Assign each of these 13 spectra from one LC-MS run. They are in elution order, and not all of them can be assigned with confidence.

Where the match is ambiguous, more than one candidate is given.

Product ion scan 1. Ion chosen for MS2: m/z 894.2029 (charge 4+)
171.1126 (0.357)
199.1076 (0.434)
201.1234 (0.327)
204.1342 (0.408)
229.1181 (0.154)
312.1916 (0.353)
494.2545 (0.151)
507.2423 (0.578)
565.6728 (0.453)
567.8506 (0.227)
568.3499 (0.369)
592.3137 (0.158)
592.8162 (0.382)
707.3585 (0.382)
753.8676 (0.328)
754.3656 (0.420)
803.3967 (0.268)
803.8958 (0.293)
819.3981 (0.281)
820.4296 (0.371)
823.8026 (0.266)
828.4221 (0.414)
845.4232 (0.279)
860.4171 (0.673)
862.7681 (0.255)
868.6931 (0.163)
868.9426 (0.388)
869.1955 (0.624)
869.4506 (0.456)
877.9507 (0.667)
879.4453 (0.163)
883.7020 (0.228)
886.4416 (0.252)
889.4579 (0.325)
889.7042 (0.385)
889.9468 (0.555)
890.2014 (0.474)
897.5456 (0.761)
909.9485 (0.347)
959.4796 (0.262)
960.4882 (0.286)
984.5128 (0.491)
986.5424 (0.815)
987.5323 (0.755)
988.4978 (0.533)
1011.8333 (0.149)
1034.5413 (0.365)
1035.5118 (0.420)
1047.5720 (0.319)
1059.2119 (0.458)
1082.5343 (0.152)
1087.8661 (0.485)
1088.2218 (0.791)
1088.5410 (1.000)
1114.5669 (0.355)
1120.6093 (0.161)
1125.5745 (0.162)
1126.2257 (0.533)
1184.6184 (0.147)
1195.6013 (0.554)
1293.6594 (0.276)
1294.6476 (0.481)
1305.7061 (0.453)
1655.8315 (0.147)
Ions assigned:
204.1342 → y2+
507.2423 → y5+
707.3585 → y7+
820.4296 → y8+
1047.5720 → y10+
1184.6184 → y11+
592.8162 → y11++
1655.8315 → y16+
828.4221 → y16++
877.9507 → y17++
984.5128 → y19++
1195.6013 → y22++
1293.6594 → y24++
862.7681 → y24+++
1087.8661 → y31+++
1125.5745 → y32+++
868.6931 → y33++++
199.1076 → b2+
312.1916 → b3+
494.2545 → b10++
592.3137 → b12++
753.8676 → b14++
803.3967 → b15++
860.4171 → b16++
909.9485 → b17++
959.4796 → b18++
868.9426 → y17-H2O++
869.4506 → y17-NH3++
171.1126 → a2+
889.4579 → p-H2O++++
889.7042 → p-NH3++++
201.1234 → internal-LS
754.3656 → b14++ M+1
803.8958 → b15++ M+1
Best match: TPLSAAAHTHPVYC[Carbamidomethyl]VNVVGTQNAHNLITVSTDGK isolated at M+1
Reliability: medium, 80%
Close rivals: TPLSAAAHTHPVYC[Carbamidomethyl]VNVVGTQNAHNLISISTDGK isolated at M+1 [very low, 10%]

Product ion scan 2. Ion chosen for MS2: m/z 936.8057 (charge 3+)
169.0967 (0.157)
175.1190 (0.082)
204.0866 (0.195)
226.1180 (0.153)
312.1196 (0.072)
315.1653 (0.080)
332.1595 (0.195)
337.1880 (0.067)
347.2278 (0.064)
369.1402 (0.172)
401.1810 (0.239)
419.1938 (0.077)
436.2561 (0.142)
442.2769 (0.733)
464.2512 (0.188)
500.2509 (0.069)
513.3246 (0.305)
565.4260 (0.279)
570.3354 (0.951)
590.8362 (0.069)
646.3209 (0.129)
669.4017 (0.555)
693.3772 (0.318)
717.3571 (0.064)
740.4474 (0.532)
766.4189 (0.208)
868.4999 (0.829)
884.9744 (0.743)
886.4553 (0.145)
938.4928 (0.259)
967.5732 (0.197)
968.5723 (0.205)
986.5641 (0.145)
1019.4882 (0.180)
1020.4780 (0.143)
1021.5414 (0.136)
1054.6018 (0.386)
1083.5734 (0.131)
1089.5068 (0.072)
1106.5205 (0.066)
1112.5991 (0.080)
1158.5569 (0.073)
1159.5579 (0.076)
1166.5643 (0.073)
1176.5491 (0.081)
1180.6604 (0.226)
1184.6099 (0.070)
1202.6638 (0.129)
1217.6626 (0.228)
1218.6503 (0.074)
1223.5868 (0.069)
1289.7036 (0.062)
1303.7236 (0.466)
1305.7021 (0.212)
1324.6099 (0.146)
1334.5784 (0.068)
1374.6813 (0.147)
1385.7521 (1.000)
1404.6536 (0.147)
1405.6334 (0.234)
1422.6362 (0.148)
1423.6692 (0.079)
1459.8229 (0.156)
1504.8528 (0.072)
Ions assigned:
175.1190 → y1+
442.2769 → y4+
570.3354 → y6+
669.4017 → y7+
740.4474 → y8+
868.4999 → y9+
967.5732 → y10+
1054.6018 → y11+
1217.6626 → y12+
1385.7521 → y14+
693.3772 → y14++
1019.4882 → b11+
1106.5205 → b12+
1422.6362 → b16+
886.4553 → y19-NH3++
1334.5784 → b15-NH3+
1404.6536 → b16-H2O+
1405.6334 → b16-NH3+
169.0967 → internal-AP
226.1180 → internal-GAP
315.1653 → internal-SVQ
332.1595 → internal-PAY
419.1938 → internal-PAYS
646.3209 → internal-PAYSVQ
968.5723 → y10+ M+1
Best match: ALGEAASFSNASSASAPAYSVQAVGAPGLR isolated at M+1
Reliability: fairly high, 90%
Matched intensity: 56%

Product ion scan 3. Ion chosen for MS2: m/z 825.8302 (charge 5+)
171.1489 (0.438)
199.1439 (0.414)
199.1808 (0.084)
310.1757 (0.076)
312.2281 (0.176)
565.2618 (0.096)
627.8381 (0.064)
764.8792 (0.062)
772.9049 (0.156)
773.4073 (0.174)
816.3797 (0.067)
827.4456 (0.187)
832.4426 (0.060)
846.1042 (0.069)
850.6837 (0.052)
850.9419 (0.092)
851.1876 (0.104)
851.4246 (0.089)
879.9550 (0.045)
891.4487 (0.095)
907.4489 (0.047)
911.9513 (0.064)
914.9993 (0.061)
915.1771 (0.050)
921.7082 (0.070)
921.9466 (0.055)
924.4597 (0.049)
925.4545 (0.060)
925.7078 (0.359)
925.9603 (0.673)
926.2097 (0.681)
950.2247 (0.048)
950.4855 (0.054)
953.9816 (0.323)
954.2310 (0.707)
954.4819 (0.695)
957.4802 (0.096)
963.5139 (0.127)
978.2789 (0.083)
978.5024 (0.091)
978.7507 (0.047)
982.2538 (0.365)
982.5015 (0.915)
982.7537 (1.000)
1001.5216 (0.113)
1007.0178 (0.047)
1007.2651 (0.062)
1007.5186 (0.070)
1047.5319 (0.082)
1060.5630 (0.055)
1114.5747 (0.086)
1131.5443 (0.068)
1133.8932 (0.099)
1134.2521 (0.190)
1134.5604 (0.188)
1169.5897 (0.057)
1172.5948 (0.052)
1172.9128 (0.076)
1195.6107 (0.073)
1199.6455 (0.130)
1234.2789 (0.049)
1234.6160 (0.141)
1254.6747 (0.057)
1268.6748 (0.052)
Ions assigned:
310.1757 → y2+
963.5139 → y8+
1060.5630 → y9+
1254.6747 → y11+
627.8381 → y11++
1114.5747 → y19++
1199.6455 → y21++
982.5015 → y26+++
1001.5216 → y27+++
1133.8932 → y30+++
199.1439 → b2+
312.2281 → b3+
1195.6107 → b22++
924.4597 → b25+++
957.4802 → b26+++
1234.6160 → b34+++
171.1489 → a2+
Best match: VVILGQDPYHGPNQAHGLC[Carbamidomethyl]FSVQRPVPPPPSLENIYK isolated at M+1
Reliability: fairly high, 85%
Matched intensity: 28%

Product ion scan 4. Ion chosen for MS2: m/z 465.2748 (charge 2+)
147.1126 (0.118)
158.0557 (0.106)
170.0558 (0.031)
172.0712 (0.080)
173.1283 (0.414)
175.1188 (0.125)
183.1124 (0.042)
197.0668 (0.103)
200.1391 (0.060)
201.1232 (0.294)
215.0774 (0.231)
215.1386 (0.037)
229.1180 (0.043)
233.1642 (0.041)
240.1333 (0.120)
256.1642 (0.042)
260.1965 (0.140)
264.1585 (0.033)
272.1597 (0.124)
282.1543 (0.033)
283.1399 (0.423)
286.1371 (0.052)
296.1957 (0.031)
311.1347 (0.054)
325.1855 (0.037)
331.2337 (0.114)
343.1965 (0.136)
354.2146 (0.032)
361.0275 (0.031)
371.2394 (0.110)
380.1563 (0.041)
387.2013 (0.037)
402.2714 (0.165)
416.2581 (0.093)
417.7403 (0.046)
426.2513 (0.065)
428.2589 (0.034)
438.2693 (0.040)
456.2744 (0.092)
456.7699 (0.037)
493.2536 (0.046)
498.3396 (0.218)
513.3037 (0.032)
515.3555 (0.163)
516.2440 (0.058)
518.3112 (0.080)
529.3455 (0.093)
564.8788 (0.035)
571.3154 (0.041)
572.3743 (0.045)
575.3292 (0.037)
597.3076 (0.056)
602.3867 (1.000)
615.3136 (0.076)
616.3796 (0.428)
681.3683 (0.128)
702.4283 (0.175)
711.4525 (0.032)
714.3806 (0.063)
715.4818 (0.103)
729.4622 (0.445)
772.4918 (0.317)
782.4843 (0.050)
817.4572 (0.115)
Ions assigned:
147.1126 → y1+
260.1965 → y2+
331.2337 → y3+
402.2714 → y4+
515.3555 → y5+
602.3867 → y6+
772.4918 → y8+
158.0557 → b1+
215.0774 → b2+
197.0668 → b2-H2O+
311.1347 → b3-NH3+
256.1642 → internal-LAA
272.1597 → internal-SLA
343.1965 → internal-SLAA
Best match: [Carbamyl]-NGLSLAALK
Reliability: high, 99%
Matched intensity: 36%

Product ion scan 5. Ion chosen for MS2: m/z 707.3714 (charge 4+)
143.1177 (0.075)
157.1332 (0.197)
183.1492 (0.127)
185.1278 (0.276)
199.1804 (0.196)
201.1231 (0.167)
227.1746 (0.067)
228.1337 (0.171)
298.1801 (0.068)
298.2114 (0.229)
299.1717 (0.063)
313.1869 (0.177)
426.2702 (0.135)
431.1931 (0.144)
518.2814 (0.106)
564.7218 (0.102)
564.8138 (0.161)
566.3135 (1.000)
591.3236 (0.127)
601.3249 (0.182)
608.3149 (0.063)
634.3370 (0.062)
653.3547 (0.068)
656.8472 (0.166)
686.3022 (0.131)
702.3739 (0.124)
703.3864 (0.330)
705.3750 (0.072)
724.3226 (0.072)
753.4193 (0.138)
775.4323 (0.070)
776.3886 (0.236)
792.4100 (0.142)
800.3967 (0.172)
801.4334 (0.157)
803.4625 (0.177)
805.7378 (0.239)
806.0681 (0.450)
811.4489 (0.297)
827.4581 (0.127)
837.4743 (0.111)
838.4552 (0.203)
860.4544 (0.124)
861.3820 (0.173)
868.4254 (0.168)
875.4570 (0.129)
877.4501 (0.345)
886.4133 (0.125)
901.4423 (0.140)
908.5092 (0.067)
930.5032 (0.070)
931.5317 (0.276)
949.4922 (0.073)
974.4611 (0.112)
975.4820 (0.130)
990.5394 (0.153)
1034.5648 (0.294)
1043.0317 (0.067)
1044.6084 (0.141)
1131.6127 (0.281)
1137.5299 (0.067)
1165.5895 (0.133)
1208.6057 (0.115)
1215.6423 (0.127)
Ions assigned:
724.3226 → y6+
861.3820 → y7+
431.1931 → y7++
974.4611 → y8+
1137.5299 → y9+
901.4423 → y15++
1208.6057 → y21++
806.0681 → y21+++
185.1278 → b2+
298.2114 → b3+
1215.6423 → b22-H2O++
157.1332 → a2+
Best match: LAIISPTSQ[Deamidated]ILHTDVVYLHC[Carbamidomethyl]GQGFR
Reliability: fairly high, 85%
Close rivals: LAIISPTSQILHTDVVYLHC[Carbamidomethyl]GQGFR isolated at M+1 [very low, 5%]
The extra dalton could be deamidation or an isotope peak.
Matched intensity: 20%

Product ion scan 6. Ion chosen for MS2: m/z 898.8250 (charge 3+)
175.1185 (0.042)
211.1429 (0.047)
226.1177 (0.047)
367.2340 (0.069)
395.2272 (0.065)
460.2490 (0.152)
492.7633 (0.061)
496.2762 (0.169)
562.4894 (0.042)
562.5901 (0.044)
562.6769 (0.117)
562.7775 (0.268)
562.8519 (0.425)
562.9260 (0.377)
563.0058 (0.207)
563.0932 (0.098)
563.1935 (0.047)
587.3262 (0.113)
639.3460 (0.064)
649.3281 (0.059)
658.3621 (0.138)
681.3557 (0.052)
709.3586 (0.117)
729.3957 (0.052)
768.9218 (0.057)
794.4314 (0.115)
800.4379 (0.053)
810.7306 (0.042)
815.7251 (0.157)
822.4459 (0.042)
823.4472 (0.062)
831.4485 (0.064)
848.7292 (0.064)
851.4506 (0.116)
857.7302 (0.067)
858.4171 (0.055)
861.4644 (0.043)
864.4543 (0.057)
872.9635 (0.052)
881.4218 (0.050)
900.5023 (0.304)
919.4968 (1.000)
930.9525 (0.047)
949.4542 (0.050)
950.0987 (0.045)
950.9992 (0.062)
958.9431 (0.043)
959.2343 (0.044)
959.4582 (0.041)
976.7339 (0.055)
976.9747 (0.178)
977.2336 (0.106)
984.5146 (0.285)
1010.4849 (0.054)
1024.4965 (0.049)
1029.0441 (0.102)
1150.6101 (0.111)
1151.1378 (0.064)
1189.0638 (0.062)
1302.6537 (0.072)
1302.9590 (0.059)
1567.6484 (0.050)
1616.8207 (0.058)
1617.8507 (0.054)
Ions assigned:
175.1185 → y1+
709.3586 → y6+
822.4459 → y7+
919.4968 → y8+
460.2490 → y8++
1616.8207 → y15+
872.9635 → y16++
950.9992 → y18++
1150.6101 → y22++
395.2272 → b4+
496.2762 → b5+
681.3557 → b7+
794.4314 → b8+
851.4506 → b9+
864.4543 → y16-NH3++
823.4472 → b17-NH3++
367.2340 → a4+
Best match: [Gln->pyro-Glu]-QVAITGQLGVKPQTGNSIPLTATNFR
Reliability: fairly high, 90%
Matched intensity: 34%

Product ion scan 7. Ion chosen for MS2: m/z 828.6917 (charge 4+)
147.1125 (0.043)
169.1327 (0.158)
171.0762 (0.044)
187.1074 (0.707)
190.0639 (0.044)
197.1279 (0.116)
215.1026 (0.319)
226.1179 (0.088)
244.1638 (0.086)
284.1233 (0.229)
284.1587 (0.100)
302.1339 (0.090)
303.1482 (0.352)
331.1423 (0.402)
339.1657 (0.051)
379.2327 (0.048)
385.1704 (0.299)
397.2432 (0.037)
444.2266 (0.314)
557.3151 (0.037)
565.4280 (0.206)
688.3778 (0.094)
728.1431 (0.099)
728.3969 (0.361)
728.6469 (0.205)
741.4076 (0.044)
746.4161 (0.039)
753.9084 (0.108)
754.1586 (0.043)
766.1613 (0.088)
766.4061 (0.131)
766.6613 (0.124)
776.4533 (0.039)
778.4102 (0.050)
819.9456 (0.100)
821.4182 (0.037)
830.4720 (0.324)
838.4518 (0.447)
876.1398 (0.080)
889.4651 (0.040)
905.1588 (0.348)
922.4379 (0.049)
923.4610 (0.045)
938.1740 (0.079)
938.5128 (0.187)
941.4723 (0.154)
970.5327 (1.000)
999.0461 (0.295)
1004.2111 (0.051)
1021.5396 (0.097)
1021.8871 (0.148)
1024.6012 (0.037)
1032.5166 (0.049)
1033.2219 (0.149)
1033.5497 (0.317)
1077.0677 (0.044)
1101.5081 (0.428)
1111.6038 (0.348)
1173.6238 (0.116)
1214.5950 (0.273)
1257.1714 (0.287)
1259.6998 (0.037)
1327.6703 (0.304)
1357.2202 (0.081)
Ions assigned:
147.1125 → y1+
999.0461 → y17++
1111.6038 → y19++
741.4076 → y19+++
1257.1714 → y22++
838.4518 → y22+++
876.1398 → y23+++
1357.2202 → y24++
905.1588 → y24+++
938.1740 → y25+++
970.5327 → y26+++
1004.2111 → y27+++
1033.2219 → y28+++
215.1026 → b2+
302.1339 → b3+
284.1233 → b3-H2O+
385.1704 → b4-H2O+
187.1074 → a2+
169.1327 → internal-PV-CO
197.1279 → internal-PV
226.1179 → internal-PQ
284.1587 → internal-PVS
397.2432 → internal-PVSL
938.5128 → y25+++ M+1
1033.5497 → y28+++ M+1
Best match: DVSTPVSLPGHPQPFFYSLQSLRPSQVTVK
Reliability: fairly high, 90%
Matched intensity: 53%

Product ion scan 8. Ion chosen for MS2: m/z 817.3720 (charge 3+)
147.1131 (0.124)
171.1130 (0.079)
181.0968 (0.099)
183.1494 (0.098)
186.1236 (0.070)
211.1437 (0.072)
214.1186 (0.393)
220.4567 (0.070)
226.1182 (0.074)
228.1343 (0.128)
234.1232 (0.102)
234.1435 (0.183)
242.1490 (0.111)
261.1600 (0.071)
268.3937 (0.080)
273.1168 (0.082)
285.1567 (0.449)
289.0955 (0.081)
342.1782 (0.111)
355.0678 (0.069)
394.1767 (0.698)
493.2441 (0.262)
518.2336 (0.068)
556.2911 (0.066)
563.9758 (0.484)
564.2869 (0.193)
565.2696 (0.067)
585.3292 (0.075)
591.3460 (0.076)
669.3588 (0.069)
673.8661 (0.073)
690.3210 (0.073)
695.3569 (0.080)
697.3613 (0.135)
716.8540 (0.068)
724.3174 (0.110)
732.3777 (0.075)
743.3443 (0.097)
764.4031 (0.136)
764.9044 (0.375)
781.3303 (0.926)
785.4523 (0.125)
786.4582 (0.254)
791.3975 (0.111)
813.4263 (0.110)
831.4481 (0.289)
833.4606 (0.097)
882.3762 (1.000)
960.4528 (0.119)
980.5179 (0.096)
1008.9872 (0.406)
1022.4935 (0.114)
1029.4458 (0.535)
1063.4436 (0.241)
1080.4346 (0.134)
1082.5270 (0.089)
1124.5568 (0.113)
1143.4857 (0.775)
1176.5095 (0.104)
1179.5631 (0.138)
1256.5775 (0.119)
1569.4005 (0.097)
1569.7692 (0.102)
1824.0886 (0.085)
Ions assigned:
147.1131 → y1+
234.1435 → y2+
394.1767 → y3+
493.2441 → y4+
564.2869 → y5+
724.3174 → y6+
781.3303 → y7+
882.3762 → y8+
1029.4458 → y9+
1143.4857 → y10+
1256.5775 → y11+
1008.9872 → y18++
273.1168 → b3+
1080.4346 → b10+
1176.5095 → b11-NH3+
171.1130 → internal-AV
228.1343 → internal-LN
261.1600 → internal-FL
289.0955 → internal-GC[Carbamidomethyl]A
Best match: GNTC[Carbamidomethyl]LENGSFLLNFTGC[Carbamidomethyl]AVC[Carbamidomethyl]SK isolated at M+1
Reliability: fairly high, 90%
Matched intensity: 50%

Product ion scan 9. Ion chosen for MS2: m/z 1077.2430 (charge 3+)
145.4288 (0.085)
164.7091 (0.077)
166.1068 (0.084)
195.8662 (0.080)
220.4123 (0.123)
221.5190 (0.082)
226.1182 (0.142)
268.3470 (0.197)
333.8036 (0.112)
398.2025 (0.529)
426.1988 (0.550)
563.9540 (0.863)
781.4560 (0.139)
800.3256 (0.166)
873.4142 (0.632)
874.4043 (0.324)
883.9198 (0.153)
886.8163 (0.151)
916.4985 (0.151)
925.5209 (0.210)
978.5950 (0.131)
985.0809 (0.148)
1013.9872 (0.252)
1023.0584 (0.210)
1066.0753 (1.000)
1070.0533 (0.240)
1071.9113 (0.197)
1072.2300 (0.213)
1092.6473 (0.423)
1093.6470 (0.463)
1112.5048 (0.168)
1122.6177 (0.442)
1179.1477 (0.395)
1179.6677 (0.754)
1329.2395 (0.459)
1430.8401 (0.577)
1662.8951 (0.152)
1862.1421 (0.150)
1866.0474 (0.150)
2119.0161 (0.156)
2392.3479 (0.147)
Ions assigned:
781.4560 → y7+
1092.6473 → y10+
1430.8401 → y13+
925.5209 → y18++
1066.0753 → y21++
1122.6177 → y22++
1179.1477 → y23++
1329.2395 → y26++
426.1988 → b5+
873.4142 → b9+
398.2025 → a5+
226.1182 → internal-PQ
1093.6470 → y10+ M+1
Best match: [Gln->pyro-Glu]-QGSGLFSNVLISGHGPGAHPQLPLTPLTPTPR
Reliability: fairly high, 90%
Matched intensity: 51%

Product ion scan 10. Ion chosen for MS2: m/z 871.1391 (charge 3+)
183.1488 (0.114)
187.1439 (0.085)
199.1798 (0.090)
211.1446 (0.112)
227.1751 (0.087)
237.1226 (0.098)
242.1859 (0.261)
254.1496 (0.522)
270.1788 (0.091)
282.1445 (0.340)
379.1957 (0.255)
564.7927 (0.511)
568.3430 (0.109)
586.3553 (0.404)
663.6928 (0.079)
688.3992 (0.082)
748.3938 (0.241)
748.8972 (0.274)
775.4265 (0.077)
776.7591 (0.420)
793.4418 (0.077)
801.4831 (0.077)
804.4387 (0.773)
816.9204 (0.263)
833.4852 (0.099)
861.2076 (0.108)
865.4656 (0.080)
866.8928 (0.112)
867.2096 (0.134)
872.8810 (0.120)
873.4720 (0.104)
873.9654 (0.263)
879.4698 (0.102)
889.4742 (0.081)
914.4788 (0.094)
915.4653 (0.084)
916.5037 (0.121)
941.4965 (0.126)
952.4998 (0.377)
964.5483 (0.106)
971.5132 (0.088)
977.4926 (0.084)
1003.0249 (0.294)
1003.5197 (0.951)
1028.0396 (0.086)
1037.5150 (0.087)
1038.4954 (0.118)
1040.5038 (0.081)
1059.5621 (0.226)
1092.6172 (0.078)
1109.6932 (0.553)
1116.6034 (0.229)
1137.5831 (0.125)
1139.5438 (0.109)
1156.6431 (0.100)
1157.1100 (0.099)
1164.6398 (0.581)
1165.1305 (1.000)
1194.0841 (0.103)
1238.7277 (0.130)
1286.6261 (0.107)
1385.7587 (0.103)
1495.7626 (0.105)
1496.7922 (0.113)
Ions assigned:
804.4387 → y8+
941.4965 → y9+
1495.7626 → y14+
748.3938 → y14++
816.9204 → y15++
873.4720 → y16++
952.4998 → y18++
1003.0249 → y19++
1059.5621 → y20++
1164.6398 → y22++
776.7591 → y22+++
1156.6431 → b11-NH3+
865.4656 → p-NH3+++
748.8972 → y14++ M+1
Best match: [Acetyl]-QLPLLTSALHGLQQQHPAFSGVAR
Reliability: fairly high, 90%
Matched intensity: 30%

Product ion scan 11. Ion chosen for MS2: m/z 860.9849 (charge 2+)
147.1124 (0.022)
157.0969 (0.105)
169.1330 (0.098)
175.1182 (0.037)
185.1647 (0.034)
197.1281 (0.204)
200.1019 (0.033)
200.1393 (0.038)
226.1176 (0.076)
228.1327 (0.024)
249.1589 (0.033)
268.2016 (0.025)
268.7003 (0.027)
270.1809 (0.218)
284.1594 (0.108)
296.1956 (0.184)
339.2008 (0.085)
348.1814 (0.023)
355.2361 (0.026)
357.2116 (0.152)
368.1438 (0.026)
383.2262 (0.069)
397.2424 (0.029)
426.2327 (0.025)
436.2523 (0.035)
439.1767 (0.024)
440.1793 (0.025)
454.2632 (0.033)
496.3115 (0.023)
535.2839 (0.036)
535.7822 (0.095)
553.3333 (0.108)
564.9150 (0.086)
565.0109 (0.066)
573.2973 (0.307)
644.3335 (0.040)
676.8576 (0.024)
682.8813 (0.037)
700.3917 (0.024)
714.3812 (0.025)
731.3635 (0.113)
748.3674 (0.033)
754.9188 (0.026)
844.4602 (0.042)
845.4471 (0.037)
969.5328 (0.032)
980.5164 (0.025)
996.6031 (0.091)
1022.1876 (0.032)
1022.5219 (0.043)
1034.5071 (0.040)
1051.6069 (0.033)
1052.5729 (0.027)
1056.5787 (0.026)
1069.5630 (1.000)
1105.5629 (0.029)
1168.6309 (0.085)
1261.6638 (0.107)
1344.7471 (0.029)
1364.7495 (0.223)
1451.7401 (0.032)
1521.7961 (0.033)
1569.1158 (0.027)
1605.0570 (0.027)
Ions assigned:
147.1124 → y1+
573.2973 → y5+
644.3335 → y6+
731.3635 → y7+
1069.5630 → y10+
535.2839 → y10++
1168.6309 → y11+
1364.7495 → y13+
682.8813 → y13++
157.0969 → b1+
270.1809 → b2+
357.2116 → b3+
454.2632 → b4+
553.3333 → b5+
339.2008 → b3-H2O+
436.2523 → b4-H2O+
169.1330 → internal-PV-CO
197.1281 → internal-PV
226.1176 → internal-PQ
284.1594 → internal-SPV
296.1956 → internal-PVV
383.2262 → internal-SPVV
397.2424 → internal-LSPV
426.2327 → internal-PQIS
Best match: [Carbamyl]-LLSPVVPQISAPQSNK
Reliability: high, 99%
Matched intensity: 70%

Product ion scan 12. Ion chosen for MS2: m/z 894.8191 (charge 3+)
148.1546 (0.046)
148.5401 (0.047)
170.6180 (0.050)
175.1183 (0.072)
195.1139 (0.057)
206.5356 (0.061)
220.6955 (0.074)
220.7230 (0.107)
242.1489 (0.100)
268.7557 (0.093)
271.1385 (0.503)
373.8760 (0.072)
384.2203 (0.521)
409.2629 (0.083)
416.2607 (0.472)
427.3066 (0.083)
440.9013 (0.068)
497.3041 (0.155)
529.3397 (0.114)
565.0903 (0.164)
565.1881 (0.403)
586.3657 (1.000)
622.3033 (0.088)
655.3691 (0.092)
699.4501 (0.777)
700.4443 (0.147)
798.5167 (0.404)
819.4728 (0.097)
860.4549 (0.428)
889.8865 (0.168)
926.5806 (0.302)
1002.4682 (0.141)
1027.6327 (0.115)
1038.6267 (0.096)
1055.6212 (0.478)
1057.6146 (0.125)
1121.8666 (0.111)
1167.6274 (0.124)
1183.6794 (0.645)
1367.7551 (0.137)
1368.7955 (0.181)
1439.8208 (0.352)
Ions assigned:
175.1183 → y1+
416.2607 → y4+
529.3397 → y5+
586.3657 → y6+
699.4501 → y7+
798.5167 → y8+
926.5806 → y9+
1055.6212 → y10+
1183.6794 → y11+
271.1385 → b3+
384.2203 → b4+
497.3041 → b5+
655.3691 → b7+
242.1489 → internal-QL
Best match: AAQLIGTC[Carbamidomethyl]SQNVAAIQEQVLGLGALR isolated at M+1
Reliability: fairly high, 90%
Matched intensity: 60%

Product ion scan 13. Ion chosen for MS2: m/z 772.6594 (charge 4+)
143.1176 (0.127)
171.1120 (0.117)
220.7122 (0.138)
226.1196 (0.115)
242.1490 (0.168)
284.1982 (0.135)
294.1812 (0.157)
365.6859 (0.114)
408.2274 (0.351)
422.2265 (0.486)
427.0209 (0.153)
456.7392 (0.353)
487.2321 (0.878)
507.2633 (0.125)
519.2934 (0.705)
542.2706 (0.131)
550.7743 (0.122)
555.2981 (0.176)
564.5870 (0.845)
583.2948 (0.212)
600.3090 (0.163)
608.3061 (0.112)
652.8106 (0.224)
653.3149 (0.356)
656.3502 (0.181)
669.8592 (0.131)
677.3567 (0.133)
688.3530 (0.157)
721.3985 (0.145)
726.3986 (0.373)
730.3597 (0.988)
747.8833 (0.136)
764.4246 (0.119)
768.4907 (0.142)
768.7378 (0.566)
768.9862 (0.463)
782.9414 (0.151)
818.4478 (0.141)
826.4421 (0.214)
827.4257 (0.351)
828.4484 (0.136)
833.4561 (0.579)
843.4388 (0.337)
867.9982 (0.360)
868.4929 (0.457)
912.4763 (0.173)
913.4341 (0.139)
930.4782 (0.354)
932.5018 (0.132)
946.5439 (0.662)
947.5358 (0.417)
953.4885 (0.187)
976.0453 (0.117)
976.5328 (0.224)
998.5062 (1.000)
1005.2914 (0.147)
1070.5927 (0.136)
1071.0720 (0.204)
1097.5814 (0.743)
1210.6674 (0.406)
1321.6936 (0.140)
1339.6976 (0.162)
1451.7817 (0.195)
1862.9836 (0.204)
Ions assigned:
294.1812 → y2+
519.2934 → y4+
656.3502 → y5+
826.4421 → y7+
998.5062 → y9+
1097.5814 → y10+
1210.6674 → y11+
669.8592 → y12++
1451.7817 → y13+
726.3986 → y13++
782.9414 → y14++
867.9982 → y16++
932.5018 → y17++
976.0453 → y18++
1321.6936 → y12-NH3+
930.4782 → b17-H2O++
284.1982 → internal-GLI
868.4929 → y16++ M+1
Best match: [Acetyl]-M[Oxidation]RQSGAFLSTSEGLILQLVGDAVHPQFK
Reliability: fairly high, 90%
Matched intensity: 32%

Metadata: The material is from Homo sapiens. Conditions of this sample: strain: NB4; material: cells; medium: RPMI-1640; method: label-free nanoLC-MS/MS, Q Exactive, Top10 HCD. Enzymatic digestion was performed using trypsin. Peptides were fragmented with HCD.